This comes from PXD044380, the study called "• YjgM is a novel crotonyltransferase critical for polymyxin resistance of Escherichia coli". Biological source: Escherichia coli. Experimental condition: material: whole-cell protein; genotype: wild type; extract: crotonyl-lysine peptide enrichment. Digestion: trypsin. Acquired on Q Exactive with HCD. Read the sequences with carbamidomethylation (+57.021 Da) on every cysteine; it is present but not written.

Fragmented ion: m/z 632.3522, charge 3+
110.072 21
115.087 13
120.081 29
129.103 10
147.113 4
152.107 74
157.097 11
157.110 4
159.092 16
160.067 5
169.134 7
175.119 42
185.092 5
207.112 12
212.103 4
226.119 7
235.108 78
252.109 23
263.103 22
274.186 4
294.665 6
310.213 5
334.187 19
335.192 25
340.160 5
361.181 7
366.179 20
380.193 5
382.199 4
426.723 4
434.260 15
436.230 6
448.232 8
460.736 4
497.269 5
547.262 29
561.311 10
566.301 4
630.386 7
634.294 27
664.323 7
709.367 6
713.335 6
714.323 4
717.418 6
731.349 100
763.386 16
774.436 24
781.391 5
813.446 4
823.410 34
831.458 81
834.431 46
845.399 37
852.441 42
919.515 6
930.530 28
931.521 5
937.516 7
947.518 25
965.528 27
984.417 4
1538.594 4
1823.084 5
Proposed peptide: EPARPMVAIVGGSK(cr)VSTK
P(correct): 0.99
Next best: none close
Chemical formula: C83H143N23O25S
Monoisotopic mass: 1894.0346 Da
Error: +0.1 ppm
Cleavages seen: 10 of 17
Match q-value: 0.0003
Species: Escherichia coli
Precursor neutral mass: 1894.035 Da
Order not fixed by the main ion series: E1-V7, S16-T17
Fragment matches: 147.113: y_1 +K, 335.192: y_3 +ST, 434.260: y_4 +V, 630.386: y_5 +K(cr), 717.418: y_6 +S, 774.436: y_7 +G, 831.458: y_8 +G, 930.530: y_9 +V, 781.391: b_7, 852.441: b_8 +A, 426.723: b_8 2+, 965.528: b_9 +I, 561.311: b_11 2+ +VG, 129.103: y_1-H2O, 159.092: y_3-H2O 2+, 813.446: y_8-H2O, 436.230: b_4-H2O, 664.323: b_6-H2O, 763.386: b_7-H2O, 382.199: b_7-H2O 2+, 834.431: b_8-H2O, 947.518: b_9-H2O